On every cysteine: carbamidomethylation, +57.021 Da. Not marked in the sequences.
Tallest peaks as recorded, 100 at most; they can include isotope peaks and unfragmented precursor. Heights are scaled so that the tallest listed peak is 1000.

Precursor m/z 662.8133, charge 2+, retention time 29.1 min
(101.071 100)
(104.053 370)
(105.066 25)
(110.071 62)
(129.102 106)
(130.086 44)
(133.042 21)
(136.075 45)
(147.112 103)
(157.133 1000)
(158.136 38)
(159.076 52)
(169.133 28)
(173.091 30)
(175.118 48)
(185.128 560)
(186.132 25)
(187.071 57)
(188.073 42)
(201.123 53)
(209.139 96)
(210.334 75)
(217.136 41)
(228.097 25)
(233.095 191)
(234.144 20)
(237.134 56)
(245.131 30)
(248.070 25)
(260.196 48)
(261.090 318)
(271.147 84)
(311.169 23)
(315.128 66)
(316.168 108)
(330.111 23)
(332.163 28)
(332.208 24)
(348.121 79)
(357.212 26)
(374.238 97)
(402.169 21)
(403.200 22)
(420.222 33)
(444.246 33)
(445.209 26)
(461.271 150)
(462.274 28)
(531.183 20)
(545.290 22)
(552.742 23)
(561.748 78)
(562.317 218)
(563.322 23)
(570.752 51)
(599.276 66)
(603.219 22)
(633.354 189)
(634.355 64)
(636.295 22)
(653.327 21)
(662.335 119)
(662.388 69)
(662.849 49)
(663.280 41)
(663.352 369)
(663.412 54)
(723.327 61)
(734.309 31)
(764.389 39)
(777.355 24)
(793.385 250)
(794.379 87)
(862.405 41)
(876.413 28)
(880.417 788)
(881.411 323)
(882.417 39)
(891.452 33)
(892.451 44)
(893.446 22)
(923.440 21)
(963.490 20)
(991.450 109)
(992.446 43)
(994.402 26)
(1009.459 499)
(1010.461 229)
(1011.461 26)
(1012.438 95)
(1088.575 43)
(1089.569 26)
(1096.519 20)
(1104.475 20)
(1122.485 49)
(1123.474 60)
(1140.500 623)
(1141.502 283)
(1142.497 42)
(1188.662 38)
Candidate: AIMESCATSNLK
Match confidence: very high
Molecular formula: C53H93N15O20S2
Monoisotopic mass: 1323.6163 Da
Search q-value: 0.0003
Source protein: 10-formyltetrahydrofolate dehydrogenase (LOC116305890, A0A6P8IXC6)
Order taken from the database: A1-I2
Fragment annotation: 104.05 = M immonium, 129.10 = y1-18, 130.09 = y1-17, 133.04 = C(cam) immonium, 147.11 = y1, 157.13 = a2, 158.14 = a2 M+1, 173.09 = internal-AT, 185.13 = b2, 186.13 = b2 M+1, 217.14 = internal-IM-28, 233.10 = internal-ME-28, 245.13 = internal-IM, 248.07 = internal-SC, 260.20 = y2, 261.09 = internal-ME, 316.17 = b3, 330.11 = internal-MES-18, 348.12 = internal-MES, 357.21 = y3-17, 374.24 = y3, 444.25 = y4-17, 445.21 = b4, 461.27 = y4, 462.27 = y4 M+1, 545.29 = y5-17, 561.75 = y10-18^2+, 562.32 = y5, 563.32 = y5 M+1, 570.75 = y10^2+, 633.35 = y6, 634.36 = y6 M+1, 793.39 = y7, 862.41 = y8-18, 880.42 = y8, 991.45 = y9-18, 992.45 = y9-18 M+1, 1009.46 = y9, 1010.46 = y9 M+1, 1011.46 = y9 M+2, 1122.49 = y10-18, 1123.47 = y10-17, 1140.50 = y10, 1141.50 = y10 M+1, 1142.50 = y10 M+2

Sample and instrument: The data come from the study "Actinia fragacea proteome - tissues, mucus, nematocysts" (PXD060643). The biological source of the sample is Actinia fragacea. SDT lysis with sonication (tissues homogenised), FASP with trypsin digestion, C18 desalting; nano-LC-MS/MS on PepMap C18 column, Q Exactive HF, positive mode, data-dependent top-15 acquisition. Digestion was done with trypsin. Acquisition was done on Q Exactive HF.